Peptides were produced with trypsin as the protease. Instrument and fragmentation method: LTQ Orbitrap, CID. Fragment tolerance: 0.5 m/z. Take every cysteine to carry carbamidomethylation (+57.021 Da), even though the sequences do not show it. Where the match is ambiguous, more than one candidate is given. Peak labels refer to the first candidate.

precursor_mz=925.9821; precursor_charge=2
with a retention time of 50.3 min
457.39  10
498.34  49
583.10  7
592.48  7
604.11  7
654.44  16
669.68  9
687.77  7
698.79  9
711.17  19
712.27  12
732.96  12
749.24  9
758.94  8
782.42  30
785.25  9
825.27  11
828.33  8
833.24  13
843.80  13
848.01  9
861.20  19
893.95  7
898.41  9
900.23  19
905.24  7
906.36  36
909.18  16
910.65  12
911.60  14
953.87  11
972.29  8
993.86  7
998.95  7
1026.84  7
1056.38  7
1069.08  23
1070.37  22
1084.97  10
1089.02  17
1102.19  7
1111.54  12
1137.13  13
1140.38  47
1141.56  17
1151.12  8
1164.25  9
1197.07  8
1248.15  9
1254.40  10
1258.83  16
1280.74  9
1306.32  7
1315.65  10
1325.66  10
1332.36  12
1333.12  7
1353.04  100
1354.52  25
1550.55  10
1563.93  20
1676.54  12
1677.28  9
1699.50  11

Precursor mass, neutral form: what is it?
A neutral mass of 1849.950 Da follows from (m/z − 1.00728) × 2.

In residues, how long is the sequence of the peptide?
A total of 17 residues.

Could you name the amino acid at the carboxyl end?
R = arginine.

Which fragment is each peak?
498.34: y4; 654.44: y6 +GV; 711.17: y7 +G; 782.42: y8 +A; 1315.65: y13; 828.33: b6; 1140.38: b10; 1254.40: b12 +GG; 1141.56: b10+i

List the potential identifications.
CDFLYEAAVAGGVPILR (prob. 99%)

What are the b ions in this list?
b6, b10 and b12.